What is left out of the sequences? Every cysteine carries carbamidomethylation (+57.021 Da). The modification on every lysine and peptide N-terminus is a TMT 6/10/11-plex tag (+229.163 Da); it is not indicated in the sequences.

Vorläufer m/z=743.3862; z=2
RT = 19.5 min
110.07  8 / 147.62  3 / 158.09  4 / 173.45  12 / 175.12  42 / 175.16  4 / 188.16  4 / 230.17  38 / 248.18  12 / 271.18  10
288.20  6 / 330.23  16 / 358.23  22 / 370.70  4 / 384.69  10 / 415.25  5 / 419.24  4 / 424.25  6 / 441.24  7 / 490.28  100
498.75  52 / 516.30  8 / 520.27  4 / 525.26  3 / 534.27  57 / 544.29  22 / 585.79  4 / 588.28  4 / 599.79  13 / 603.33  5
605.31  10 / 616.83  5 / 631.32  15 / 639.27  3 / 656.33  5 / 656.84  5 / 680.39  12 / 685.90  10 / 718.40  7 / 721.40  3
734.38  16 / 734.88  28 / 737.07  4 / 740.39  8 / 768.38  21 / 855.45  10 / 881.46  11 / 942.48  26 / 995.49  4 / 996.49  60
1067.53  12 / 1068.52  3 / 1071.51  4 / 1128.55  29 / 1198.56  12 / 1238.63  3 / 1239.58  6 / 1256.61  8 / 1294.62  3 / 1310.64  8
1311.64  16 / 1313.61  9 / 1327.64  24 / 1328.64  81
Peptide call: QGESHLDAMLR
Match confidence: firm
Modified residues: only the fixed ones
Chemical formula: C59[13C]4H105N18[15N]O20S
Calculated mass: 1484.7609 Da
Mass error: -2.0 ppm
Cleavages seen: 10 of 10
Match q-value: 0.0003
Observed mass: 1484.758 Da
Fragment ions: 175.12 -> y1, 288.20 -> y2, 419.24 -> y3, 490.28 -> y4, 605.31 -> y5, 718.40 -> y6, 855.45 -> y7, 942.48 -> y8, 1071.51 -> y9, 1128.55 -> y10, 358.23 -> b1, 415.25 -> b2, 544.29 -> b3, 631.32 -> b4, 768.38 -> b5, 384.69 -> b5++, 881.46 -> b6, 441.24 -> b6++, 996.49 -> b7, 498.75 -> b7++, 1067.53 -> b8, 534.27 -> b8++, 1198.56 -> b9, 599.79 -> b9++, 656.33 -> b10++, 158.09 -> y1-NH3, 271.18 -> y2-NH3, 588.28 -> y5-NH3, 525.26 -> b8-H2O++, 1294.62 -> b10-NH3, 330.23 -> a1, 516.30 -> a3, 603.33 -> a4, 740.39 -> a5, 734.38 -> precursor-H2O++, 734.88 -> precursor-NH3++, 110.07 -> immonium H, 230.17 -> tag ion, 656.84 -> b10++ M+1

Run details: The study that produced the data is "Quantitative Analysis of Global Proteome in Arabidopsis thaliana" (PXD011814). Sample from Arabidopsis thaliana. Sample conditions: material: seedling. Digestion protease: trypsin. Note that the data were acquired on Q Exactive with HCD fragmentation.